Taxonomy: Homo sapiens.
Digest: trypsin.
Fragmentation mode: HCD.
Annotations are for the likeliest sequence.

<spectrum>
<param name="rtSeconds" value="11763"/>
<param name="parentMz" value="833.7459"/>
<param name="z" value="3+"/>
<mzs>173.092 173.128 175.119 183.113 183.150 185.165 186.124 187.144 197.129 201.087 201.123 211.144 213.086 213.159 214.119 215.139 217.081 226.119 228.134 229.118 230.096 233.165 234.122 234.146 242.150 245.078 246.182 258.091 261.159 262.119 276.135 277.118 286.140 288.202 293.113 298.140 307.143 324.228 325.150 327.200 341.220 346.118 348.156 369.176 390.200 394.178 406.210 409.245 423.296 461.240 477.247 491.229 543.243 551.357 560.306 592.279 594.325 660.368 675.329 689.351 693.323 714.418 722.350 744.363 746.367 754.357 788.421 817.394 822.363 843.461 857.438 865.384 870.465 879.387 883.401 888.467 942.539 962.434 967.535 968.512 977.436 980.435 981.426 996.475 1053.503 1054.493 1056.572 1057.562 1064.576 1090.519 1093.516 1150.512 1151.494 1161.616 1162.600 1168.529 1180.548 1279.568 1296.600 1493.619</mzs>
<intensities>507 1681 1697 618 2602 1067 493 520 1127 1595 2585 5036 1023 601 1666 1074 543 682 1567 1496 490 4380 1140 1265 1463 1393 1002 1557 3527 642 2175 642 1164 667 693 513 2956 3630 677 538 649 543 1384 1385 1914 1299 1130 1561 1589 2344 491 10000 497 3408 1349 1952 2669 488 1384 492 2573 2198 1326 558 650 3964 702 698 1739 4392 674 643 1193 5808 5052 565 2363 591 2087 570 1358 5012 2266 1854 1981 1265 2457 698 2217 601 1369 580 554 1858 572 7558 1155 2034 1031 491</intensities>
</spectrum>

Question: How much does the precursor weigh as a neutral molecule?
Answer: 2498.216 Da, which is the difference m/z − 1.00728 multiplied by 3.

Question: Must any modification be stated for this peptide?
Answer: Yes, this peptide has deamidation on N12 and carbamidomethylation on C16.

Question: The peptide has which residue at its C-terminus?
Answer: Lysine [K].

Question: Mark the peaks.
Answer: y11 (1168.529), y8 (883.401), b2 (211.144), b7 (843.461), y7 (754.357), b3 (324.228), b5 (551.357), y6 (594.325), a2 (183.150), b9 (1056.572), b6 (714.418), y12-17 (1279.568), y10 (1053.503), y9 (996.475), b4 (423.296), y3 (409.245), internal N[Deamidated]GI (286.140), y12 (1296.600), y2 (246.182), internal IVQ (341.220), y8-18 (865.384), y11-18 (1150.512), y11-17 (1151.494), internal C[Carbamidomethyl]GGA (346.118)

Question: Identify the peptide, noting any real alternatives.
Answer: PLIVQYEVNFQN[Deamidated]GIEC[Carbamidomethyl]GGAYVK
Assignment confidence: 99%

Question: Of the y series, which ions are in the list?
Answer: y2, y3, y6, y7, y8, y9, y10, y11 and y12.

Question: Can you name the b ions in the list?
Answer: b2, b3, b4, b5, b6, b7 and b9.